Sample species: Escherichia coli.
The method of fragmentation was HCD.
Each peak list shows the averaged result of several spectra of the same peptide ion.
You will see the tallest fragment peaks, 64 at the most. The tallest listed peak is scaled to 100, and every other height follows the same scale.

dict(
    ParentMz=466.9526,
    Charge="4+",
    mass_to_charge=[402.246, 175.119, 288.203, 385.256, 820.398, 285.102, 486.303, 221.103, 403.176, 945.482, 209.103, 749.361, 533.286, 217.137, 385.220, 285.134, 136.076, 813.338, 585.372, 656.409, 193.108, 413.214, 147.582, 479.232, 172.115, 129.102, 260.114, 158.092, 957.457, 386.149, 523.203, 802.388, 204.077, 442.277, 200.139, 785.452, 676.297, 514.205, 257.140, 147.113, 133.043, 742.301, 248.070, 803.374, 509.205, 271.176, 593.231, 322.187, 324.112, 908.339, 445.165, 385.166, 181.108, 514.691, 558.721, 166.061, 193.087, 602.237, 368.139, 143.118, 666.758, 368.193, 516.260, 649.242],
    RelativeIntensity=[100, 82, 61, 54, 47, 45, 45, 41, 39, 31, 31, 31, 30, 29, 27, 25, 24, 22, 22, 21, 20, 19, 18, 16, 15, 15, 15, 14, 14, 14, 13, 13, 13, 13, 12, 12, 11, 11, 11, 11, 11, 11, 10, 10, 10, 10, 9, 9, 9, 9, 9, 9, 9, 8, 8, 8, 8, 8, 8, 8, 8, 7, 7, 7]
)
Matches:
1. HM(+15.99)TQSC(+57.02)FHASEMNLR (high)
Intensity explained: 59%
Bond coverage: 11 of 14
Order not fixed by the main ion series: H1-M2, S5-F7
Ions assigned:
  402.246 y3
  175.119 y1
  288.203 y2
  820.398 y7
  285.102 b2
  221.103 b2-CH4SO
  209.103 internal-HA
  749.361 y6
  533.286 y4
  385.220 y3-NH3
  285.134 internal-FH
  479.232 y8++
  158.092 y1-NH3
  957.457 y8
  386.149 b3
  523.203 b8++
  802.388 y7-H2O
  676.297 y11++
  514.205 b4
  257.140 internal-FH-CO
  133.043 imm. C(cam)
  248.070 internal-SC(+57.02)
  803.374 y7-NH3
  271.176 y2-NH3
  593.231 b10-H2O++
  908.339 b7
  445.165 internal-C(+57.02)FH
  181.108 internal-HA-CO
  514.691 b8-NH3++
  558.721 b9++
  602.237 b10++
  368.139 b3-H2O
  666.758 b11++
  516.260 y4-NH3